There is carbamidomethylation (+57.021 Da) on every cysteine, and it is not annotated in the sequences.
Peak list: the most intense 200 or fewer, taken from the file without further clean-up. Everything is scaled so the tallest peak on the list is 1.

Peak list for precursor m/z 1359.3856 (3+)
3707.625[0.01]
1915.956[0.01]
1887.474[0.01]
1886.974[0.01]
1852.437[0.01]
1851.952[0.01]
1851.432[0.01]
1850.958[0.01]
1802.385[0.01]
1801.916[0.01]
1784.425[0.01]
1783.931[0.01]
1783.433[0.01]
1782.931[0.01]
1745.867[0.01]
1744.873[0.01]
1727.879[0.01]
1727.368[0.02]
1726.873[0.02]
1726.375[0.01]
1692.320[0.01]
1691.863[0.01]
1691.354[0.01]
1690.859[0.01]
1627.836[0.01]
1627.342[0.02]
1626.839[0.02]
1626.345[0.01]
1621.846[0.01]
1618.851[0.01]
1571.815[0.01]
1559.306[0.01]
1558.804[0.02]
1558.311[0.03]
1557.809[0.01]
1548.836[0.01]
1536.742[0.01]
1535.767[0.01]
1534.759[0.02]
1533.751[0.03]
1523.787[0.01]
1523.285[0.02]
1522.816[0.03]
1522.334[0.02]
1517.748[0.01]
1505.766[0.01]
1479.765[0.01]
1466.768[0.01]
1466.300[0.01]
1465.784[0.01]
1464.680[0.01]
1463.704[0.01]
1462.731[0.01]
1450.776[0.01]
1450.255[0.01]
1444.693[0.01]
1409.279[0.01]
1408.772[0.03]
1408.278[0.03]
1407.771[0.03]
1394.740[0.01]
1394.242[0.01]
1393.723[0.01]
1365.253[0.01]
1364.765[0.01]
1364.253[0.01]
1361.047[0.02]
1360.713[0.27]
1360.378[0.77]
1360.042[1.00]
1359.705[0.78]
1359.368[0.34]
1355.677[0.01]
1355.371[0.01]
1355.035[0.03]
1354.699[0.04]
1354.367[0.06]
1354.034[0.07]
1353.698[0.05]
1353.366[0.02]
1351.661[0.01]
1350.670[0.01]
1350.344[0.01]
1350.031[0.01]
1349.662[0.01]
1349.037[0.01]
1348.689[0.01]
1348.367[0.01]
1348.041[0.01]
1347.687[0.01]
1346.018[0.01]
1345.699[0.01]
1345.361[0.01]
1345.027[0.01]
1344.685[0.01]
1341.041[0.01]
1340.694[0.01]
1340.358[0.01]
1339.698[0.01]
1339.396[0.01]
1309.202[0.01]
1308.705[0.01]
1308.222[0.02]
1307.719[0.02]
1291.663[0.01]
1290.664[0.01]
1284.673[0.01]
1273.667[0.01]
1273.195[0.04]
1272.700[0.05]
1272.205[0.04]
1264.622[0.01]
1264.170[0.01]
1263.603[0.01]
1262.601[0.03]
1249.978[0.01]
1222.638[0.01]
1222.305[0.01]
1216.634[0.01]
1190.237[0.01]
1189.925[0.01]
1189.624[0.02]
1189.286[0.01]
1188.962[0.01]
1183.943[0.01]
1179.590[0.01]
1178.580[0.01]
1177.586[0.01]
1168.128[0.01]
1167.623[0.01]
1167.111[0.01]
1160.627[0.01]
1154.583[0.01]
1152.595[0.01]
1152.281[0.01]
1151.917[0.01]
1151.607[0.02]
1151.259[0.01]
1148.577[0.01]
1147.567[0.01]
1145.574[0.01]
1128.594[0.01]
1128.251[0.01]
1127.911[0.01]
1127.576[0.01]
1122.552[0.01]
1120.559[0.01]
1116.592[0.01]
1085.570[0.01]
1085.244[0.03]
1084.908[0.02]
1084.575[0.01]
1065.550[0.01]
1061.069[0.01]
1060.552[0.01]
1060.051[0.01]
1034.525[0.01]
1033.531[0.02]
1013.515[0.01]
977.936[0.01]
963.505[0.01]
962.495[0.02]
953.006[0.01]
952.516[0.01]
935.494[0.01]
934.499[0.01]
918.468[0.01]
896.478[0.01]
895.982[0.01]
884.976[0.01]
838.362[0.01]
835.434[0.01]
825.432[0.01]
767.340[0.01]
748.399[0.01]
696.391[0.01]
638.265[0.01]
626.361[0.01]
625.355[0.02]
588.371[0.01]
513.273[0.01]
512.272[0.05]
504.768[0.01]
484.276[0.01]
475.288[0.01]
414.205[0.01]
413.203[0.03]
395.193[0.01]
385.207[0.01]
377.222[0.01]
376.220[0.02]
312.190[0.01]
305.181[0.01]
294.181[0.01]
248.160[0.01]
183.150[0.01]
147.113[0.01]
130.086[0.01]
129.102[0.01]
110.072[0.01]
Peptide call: [Gln->pyro-Glu]-QSTLVIAEHANDSLAPITLNTITAATRLGGEVSCLVAGTK [very high]
Mods: cyclisation to pyroglutamate on the N-terminus; Monoisotopic mass: 4075.1260 Da; Backbone bonds with an ion: 30 of 39; From protein: Electron transfer flavoprotein subunit alpha, mitochondrial (ETFA, P13804); Precursor neutral mass: 4075.135 Da
Ion assignments: Imm-H 110.072, y1-H2O 129.102, y1-NH3 130.086, y1 147.113, y2 248.160, int PIT-H2O 294.181, y3 305.181, int PIT 312.190, y4 376.220, y4 isotope 377.222, a4 385.207, b4-H2O 395.193, b4 413.203, b4 isotope 414.205, y5 475.288, a5 484.276, b5 512.272, b5 isotope 513.273, y6 588.371, b6 625.355, b6 isotope 626.361, b7 696.391, y7 748.399, b8 825.432, y8 835.434, y18^2+ 895.982, y18^2+ isotope 896.478, y9 934.499, y9 isotope 935.494, y19^2+ 952.516, b9 962.495, b9 isotope 963.505, b10 1033.531, b10 isotope 1034.525, y21^2+ 1060.051, y21^2+ isotope 1060.552, y22^2+ 1116.592, y11 1120.559, b11 1147.567, b11 isotope 1148.577, y23^2+ 1167.111, y23^2+ isotope 1167.623, y23^2+ 2nd isotope 1168.128, y12 1177.586, y12 isotope 1178.580, y12 2nd isotope 1179.590, b12 1262.601, b12 isotope 1263.603, y25^2+ 1272.205, y25^2+ isotope 1272.700, y25^2+ 2nd isotope 1273.195, y13 1290.664, y13 isotope 1291.663, y26^2+ 1307.719, y26^2+ isotope 1308.222, precursor-H2O^3+ 1353.366, precursor-NH3^3+ 1353.698, precursor-NH3^3+ isotope 1354.034, precursor-NH3^3+ 2nd isotope 1354.367, precursor-NH3^3+ 3rd isotope 1354.699, y27^2+ 1364.253, y27^2+ isotope 1364.765, b27^2+ 1393.723, y28^2+ 1407.771, y28^2+ isotope 1408.278, y28^2+ 2nd isotope 1408.772, y28^2+ 3rd isotope 1409.279, b14-H2O 1444.693, b28^2+ 1450.255, b14 1462.731, a15 1505.766, b15 1533.751, b15 isotope 1534.759, b15 2nd isotope 1535.767, y31-H2O^2+ 1548.836, y31^2+ 1557.809, y31^2+ isotope 1558.311, y31^2+ 2nd isotope 1558.804, y31^2+ 3rd isotope 1559.306, b31^2+ 1571.815, y16 1618.851, y32^2+ 1626.345, y32^2+ isotope 1626.839, y32^2+ 2nd isotope 1627.342, y32^2+ 3rd isotope 1627.836, y33^2+ 1690.859, y33^2+ isotope 1691.354, y33^2+ 2nd isotope 1691.863, y34^2+ 1726.375, b17-NH3 1726.873, b17-NH3 isotope 1727.879, b34^2+ 1744.873, y35^2+ 1782.931, y35^2+ isotope 1783.433, y35^2+ 2nd isotope 1783.931, y35^2+ 3rd isotope 1784.425, b36^2+ 1850.958, y19-NH3 1886.974

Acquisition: The sample material stems from Homo sapiens. Sample conditions: method: Q Exactive, LC-MS/MS. Fragmentation used: HCD.